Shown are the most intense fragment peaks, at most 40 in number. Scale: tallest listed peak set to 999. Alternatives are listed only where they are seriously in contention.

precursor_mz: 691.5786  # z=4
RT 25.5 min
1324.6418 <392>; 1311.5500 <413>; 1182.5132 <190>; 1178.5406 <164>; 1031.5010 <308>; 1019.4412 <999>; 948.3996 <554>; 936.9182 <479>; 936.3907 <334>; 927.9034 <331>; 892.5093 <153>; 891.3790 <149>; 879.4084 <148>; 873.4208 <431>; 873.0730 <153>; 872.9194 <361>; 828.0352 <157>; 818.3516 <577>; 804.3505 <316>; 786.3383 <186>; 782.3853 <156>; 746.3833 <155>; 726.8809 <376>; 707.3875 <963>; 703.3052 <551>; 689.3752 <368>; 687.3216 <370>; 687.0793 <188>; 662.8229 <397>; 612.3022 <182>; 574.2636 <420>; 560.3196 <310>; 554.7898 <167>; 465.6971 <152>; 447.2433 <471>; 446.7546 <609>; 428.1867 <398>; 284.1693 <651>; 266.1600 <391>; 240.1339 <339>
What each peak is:
y2	284.1693
y3	447.2433
y4	560.3196
y5	707.3875
y7	892.5093
y7^2	446.7546
y9^2	554.7898
y10^2	612.3022
y11	1324.6418
y11^2	662.8229
y12^2	726.8809
y14^2	872.9194
b5	574.2636
b6	703.3052
b7	804.3505
b8	891.3790
b9	948.3996
b10	1019.4412
b11	1182.5132
b12	1311.5500
b17^2	936.3907
b23^3	873.0730
y2-H2O	266.1600
y13-H2O^2	782.3853
b7-H2O	786.3383
b9-H2O^2	465.6971
b17-NH3^2	927.9034
precursor-H2O^4	687.0793
precursor-NH3^4	687.3216
y14^2 13C	873.4208
Best match: KGVC[Carbamidomethyl]EETSGAYEKTDTDGKFLYHK (confidence 0.99)
Chemical formula: C120H183N31O42S
Theoretical neutral mass: 2762.2858 Da
Explained intensity: 79%
Cleavages seen: 17 of 23
Protein match: Protein AMBP (AMBP, P02760)
Position in protein: 88-111
Observed mass: 2762.285 Da
Order not fixed by the main ion series: K1-E5, T16-D17, G18-K19

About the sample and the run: The sample analysed here came from Homo sapiens. Sample conditions: material: urine; method: MStern blot, Q Exactive, 75 min gradient, DDA. The peptides result from digestion with trypsin. Fragmented using HCD.